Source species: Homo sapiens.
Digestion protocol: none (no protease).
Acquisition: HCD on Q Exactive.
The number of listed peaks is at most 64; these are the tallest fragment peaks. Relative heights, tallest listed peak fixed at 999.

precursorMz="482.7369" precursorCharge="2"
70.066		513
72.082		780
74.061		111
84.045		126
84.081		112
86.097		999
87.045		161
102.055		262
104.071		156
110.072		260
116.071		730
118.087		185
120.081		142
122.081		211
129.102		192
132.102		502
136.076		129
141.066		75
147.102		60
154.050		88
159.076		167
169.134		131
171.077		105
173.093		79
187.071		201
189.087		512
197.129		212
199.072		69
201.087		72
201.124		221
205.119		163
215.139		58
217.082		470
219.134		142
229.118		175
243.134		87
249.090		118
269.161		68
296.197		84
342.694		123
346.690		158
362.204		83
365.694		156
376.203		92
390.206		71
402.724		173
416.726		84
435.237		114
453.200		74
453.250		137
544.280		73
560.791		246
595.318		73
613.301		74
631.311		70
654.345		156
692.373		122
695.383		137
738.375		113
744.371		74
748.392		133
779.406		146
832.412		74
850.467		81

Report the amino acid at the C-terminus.
Residue: valine (V).

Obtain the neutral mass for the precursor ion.
The value is 963.459 Da, the product of (m/z − 1.00728) and 2.

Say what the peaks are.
{"118.087": "y1 +V", "205.119": "y2 +S", "453.200": "y4 +TM(ox)", "748.392": "y7 +PVV", "217.082": "b2 +SE", "199.072": "b2-H2O", "189.087": "a2", "296.197": "internal PVV", "544.280": "internal PVVTM(ox)", "631.311": "internal PVVTM(ox)S", "70.066": "immonium P", "72.082": "immonium V", "74.061": "immonium T", "84.045": "immonium E-H2O", "102.055": "immonium E"}

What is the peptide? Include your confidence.
- SEPVVTM(ox)SV (confidence 99%)

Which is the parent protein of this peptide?
Protein SON (SON, P18583), residues 260 to 268.

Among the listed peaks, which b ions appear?
b2.

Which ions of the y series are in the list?
y1, y2, y4 and y7.

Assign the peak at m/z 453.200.
The peak at m/z 453.200 belongs to y4, i.e. the last 4 residues (TMSV), charge 1+.